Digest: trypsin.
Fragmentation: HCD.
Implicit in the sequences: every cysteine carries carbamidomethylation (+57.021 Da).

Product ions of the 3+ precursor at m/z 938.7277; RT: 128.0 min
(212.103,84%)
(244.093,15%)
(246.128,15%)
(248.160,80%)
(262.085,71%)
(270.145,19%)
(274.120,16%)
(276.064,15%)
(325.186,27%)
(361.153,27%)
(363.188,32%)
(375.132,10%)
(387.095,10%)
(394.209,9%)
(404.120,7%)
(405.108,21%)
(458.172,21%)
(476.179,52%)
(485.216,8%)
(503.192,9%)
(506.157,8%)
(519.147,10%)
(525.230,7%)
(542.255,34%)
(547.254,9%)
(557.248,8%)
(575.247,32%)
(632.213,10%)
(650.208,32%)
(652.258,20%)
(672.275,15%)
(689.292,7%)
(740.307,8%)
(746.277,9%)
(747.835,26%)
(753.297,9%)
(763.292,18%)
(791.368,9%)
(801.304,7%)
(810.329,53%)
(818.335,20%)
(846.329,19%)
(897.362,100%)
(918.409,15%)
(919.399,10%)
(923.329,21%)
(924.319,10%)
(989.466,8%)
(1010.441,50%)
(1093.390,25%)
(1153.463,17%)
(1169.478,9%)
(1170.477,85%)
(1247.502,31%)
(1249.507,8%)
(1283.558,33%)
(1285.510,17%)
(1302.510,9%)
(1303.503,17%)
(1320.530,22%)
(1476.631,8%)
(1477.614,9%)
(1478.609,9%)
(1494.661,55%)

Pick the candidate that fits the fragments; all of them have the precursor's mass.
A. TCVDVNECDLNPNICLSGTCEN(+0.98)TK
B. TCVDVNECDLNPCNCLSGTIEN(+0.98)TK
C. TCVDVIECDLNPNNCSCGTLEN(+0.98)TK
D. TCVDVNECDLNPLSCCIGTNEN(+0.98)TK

Best fit: A
Count the b and y ions that match: 19 for A, 12 for B, 9 for C and 12 for D.

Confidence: very strong
Fragment annotation: 248.160 -> y2+, 363.188 -> y3+, 652.258 -> y5+, 753.297 -> y6+, 810.329 -> y7+, 897.362 -> y8+, 1010.441 -> y9+, 1170.477 -> y10+, 1283.558 -> y11+, 1494.661 -> y13+, 747.835 -> y13++, 262.085 -> b2+, 361.153 -> b3+, 476.179 -> b4+, 575.247 -> b5+, 689.292 -> b6+, 818.335 -> b7+, 1093.390 -> b9+, 1320.530 -> b11+, 1153.463 -> y10-NH3+, 1476.631 -> y13-H2O+, 1477.614 -> y13-NH3+, 458.172 -> b4-H2O+, 672.275 -> b6-NH3+, 801.304 -> b7-NH3+, 1302.510 -> b11-H2O+, 1303.503 -> b11-NH3+, 547.254 -> a5+, 212.103 -> internal NP, 244.093 -> internal NE, 246.128 -> internal IC-CO, 274.120 -> internal IC, 276.064 -> internal CD, 325.186 -> internal LNP, 375.132 -> internal CVD, 387.095 -> internal ECD-H2O, 404.120 -> internal NEC, 405.108 -> internal ECD, 485.216 -> internal PNIC, 503.192 -> internal VNEC, 506.157 -> internal TCEN(+0.98), 519.147 -> internal NECD, 1478.609 -> y13-NH3+ 13C